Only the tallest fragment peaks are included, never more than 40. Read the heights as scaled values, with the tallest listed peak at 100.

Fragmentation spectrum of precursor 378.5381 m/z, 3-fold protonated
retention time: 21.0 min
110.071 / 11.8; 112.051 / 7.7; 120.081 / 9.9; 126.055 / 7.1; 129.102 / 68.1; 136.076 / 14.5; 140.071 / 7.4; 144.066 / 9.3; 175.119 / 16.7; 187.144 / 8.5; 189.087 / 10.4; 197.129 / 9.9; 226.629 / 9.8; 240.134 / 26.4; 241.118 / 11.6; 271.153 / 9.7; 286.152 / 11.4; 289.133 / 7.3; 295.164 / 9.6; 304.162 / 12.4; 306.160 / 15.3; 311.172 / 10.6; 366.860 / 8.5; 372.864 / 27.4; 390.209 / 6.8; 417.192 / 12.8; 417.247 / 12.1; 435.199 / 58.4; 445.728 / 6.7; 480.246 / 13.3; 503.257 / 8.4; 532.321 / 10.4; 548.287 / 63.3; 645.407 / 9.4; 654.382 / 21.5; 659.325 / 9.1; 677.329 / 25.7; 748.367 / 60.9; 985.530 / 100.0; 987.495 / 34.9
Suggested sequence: KEKAEIERM
How sure: 99%
Calculated mass: 1132.5910 Da; Mass error: +1.3 ppm; Cleavages seen: 6 of 8; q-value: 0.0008; Residues the ladder does not order: E2-K3, R8-M9
Assigned peaks: b2-H2O 240.134 | b2-NH3 241.118 | internal ER 286.152 | y2-NH3 289.133 | y2 306.160 | precursor-NH3+++ 372.864 | y3-H2O 417.192 | y3 435.199 | y8++ 503.257 | y4 548.287 | y5-H2O 659.325 | y5 677.329 | y6 748.367 | y8-H2O 987.495

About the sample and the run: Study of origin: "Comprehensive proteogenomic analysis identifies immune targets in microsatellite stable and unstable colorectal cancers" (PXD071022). In terms of species, the sample is from Homo sapiens. Sample conditions: material: primary tumor tissue (colon); clinical group: colorectal adenocarcinoma; extract: HLA class I peptides (W6/32 immunoprecipitation). Keep in mind that nobody digested this sample with a protease before measuring it. Source instrument: Orbitrap Ascend.